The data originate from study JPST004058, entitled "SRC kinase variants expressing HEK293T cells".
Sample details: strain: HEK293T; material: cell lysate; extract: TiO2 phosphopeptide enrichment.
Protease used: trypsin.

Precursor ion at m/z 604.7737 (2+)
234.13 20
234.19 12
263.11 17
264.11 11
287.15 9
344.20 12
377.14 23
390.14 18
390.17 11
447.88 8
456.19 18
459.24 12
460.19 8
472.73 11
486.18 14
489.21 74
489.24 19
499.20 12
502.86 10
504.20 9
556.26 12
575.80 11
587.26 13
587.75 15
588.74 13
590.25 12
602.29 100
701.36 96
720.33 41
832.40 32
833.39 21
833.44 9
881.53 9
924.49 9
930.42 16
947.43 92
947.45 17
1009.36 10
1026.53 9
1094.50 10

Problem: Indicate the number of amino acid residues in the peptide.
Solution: 9 amino acid residues.

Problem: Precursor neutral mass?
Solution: Multiplying (m/z − 1.00728) by 2 gives a neutral mass of 1207.533 Da.

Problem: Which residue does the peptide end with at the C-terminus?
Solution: K, lysine.

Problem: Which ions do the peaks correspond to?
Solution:
ion	m/z
a2	234.13
internal MVI	344.20
b3	377.14
y2	390.14
internal IVY(ph)	456.19
y3	489.21
y4	602.29
y5	701.36
b6	720.33
y6	832.40
y7	947.43
y8	1094.50

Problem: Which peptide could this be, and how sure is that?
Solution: NFDMVIVY(ph)K (0.99)

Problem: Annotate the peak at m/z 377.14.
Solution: The ion at m/z 377.14 is b3, corresponding to the first 3 residues (NFD), charge 1+.

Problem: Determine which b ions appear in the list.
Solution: b3 and b6.